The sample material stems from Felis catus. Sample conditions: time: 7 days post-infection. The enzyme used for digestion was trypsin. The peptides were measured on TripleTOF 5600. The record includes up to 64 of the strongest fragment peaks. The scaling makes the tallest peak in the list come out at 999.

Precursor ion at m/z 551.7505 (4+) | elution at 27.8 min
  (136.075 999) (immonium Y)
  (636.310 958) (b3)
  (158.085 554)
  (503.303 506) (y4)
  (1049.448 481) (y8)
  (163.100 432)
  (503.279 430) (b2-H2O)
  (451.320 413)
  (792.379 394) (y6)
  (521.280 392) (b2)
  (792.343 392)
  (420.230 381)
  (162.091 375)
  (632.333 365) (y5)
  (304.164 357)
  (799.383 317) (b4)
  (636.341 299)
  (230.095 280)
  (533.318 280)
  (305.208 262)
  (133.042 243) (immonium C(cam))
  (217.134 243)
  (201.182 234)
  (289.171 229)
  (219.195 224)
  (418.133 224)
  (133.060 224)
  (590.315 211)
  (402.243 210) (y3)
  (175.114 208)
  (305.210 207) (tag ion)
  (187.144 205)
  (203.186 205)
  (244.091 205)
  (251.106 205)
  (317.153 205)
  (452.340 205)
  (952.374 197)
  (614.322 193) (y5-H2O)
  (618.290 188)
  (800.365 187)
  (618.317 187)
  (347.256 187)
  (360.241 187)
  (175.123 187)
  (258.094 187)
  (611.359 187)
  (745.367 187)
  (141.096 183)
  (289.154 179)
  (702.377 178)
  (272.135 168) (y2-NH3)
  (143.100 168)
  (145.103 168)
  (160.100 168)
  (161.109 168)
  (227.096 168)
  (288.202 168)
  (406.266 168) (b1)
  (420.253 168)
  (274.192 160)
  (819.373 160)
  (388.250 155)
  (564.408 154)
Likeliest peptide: [+304.2054]-TDDYLDQPC[+57.0215]C[+57.0215]ETINR
Match probability: 99%
Modifications: an iTRAQ 8-plex tag on the N-terminus, carbamidomethylation on C9 and carbamidomethylation on C10 | Precursor mass error: -4.5 ppm | Share of listed intensity explained: 35% | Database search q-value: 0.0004 | Protein match: Rab GDP dissociation inhibitor (GDI2, A0ABI7Y7N5) | Species: Felis catus